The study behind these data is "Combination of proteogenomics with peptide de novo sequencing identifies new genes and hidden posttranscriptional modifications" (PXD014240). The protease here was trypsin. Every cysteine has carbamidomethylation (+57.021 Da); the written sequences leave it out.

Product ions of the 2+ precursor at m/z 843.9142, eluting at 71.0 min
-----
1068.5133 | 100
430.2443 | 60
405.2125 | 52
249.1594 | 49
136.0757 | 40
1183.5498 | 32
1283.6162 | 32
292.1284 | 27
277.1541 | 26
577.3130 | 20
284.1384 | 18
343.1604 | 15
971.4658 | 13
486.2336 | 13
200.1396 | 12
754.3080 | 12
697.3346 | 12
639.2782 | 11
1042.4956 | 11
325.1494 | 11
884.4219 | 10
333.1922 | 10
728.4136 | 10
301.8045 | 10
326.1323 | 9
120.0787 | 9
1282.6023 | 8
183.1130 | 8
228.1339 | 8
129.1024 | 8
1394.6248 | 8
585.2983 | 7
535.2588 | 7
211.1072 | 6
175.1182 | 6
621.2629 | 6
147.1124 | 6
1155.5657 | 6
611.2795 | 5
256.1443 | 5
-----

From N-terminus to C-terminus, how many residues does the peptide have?
14 amino acid residues.

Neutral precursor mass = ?
Multiplying (m/z − 1.00728) by 2 gives a neutral mass of 1685.814 Da.

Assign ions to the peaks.
147.1124 -> y1 +K | 333.1922 -> y2 +W | 430.2443 -> y3 +P | 577.3130 -> y4 +F | 884.4219 -> y7 +GSY | 971.4658 -> y8 +S | 486.2336 -> y8++ | 1068.5133 -> y9 +P | 1183.5498 -> y10 +D | 1282.6023 -> y11 +V | 277.1541 -> b2 +LY | 405.2125 -> b3 +Q | 129.1024 -> y1-H2O | 249.1594 -> a2 | 200.1396 -> int. QV-CO | 228.1339 -> int. QV | 256.1443 -> int. PW-CO | 284.1384 -> int. PW | 292.1284 -> int. YQ | 343.1604 -> int. QVD | 639.2782 -> int. PSGSYF | 120.0787 -> immonium F | 136.0757 -> immonium Y

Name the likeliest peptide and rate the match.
{"LYQVDPSGSYFPWK": "near certain, 99%"}